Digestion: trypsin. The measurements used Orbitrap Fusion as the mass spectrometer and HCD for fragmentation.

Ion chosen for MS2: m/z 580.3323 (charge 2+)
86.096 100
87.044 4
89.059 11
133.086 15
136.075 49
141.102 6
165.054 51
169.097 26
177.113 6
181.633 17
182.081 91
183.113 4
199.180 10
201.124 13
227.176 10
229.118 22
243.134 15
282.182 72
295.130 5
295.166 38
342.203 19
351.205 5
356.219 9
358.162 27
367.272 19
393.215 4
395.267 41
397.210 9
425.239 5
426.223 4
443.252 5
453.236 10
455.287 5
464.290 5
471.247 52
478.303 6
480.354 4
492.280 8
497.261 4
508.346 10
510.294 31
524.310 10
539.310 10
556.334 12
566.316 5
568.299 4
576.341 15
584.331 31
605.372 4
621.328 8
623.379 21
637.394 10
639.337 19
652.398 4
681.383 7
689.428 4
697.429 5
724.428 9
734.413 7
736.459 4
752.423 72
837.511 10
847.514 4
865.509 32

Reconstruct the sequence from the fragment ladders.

The precursor ion at m/z 580.3323 carries charge 2+, so its neutral mass is 1158.650 Da.

From a start of water plus a proton (19.018), the y ions read from the C-terminal end:
y1 182.081: +163.063 = Y
y2 295.166: +113.085 = L/I
y(n) 576.341: +281.175 = residues not identified by this step
y(n) 689.428: +113.087 = L/I
Last y -> MH+ (whole peptide): 470.23 = residues not identified by this step

The b series goes from the N-terminus, and its starting value is a proton (1.007):
b2 229.118: +228.111 = possibly D + L/I, or E + V, or M + P (order not shown)
b3 342.203: +113.085 = L/I
b4 471.247: +129.044 = E
b5 584.331: +113.084 = L/I
b6 681.383: +97.052 = P
b7 752.423: +71.040 = A
b8 865.509: +113.086 = L/I
Gap between the last b ion and the whole peptide (MH+, less water): 276.14 = possibly L/I + Y (order not shown)

Together the steps give {228.111}LELPALLY, with each open stretch written as its mass. L stands for leucine or isoleucine, which have the same mass.

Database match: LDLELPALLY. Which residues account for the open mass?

- LD: calculated 228.111, observed 228.111
Total: 1158.654 Da calculated, 1158.650 Da from the precursor.

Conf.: 99%
Ions assigned: 86.096 is imm(L/I); 182.081 is y1; 282.182 is internal-LPA; 752.423 is b7; 471.247 is b4; 136.075 is imm(Y); 395.267 is internal-LPAL; 295.166 is y2; 865.509 is b8; 584.331 is b5; 358.162 is internal-DLE; 169.097 is internal-PA; 229.118 is b2; 342.203 is b3; 576.341 is y5; 243.134 is internal-LE; 201.124 is a2; 556.334 is a5; 453.236 is b4-H2O; 227.176 is internal-LL; 199.180 is internal-LL-CO; 837.511 is a8; 356.219 is internal-LEL; 724.428 is a7; 681.383 is b6; 734.413 is b7-H2O; 141.102 is internal-PA-CO; 443.252 is a4; 566.316 is b5-H2O; 689.428 is y6